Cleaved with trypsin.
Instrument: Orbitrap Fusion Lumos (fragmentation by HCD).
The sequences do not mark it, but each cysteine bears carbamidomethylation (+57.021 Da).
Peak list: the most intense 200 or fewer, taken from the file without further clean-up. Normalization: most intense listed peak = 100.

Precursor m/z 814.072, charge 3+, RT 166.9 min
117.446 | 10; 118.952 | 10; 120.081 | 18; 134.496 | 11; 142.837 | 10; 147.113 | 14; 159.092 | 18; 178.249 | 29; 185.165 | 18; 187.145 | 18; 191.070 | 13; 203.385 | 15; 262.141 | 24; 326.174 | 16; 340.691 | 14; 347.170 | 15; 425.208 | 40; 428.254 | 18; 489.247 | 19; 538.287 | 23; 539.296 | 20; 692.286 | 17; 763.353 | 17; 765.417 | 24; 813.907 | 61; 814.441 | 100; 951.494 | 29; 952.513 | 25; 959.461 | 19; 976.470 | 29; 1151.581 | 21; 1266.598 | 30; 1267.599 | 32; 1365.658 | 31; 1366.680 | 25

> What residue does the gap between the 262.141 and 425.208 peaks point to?
With a residue mass of 163.063, tyrosine (Y) matches the gap of 163.067.

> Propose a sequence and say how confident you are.
* LTNVSDFQAVVDAEWNILYDK, almost certain, 99%

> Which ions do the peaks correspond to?
147.113 = y1, 262.141 = y2, 425.208 = y3, 538.287 = y4, 765.417 = y6, 951.494 = y7, 1151.581 = y9, 1266.598 = y10, 1365.658 = y11, 428.254 = b4, 976.470 = b9, 959.461 = b9-NH3, 187.145 = a2, 347.170 = internal FQA, 120.081 = imm. F, 159.092 = imm. W, 1267.599 = y10 isotope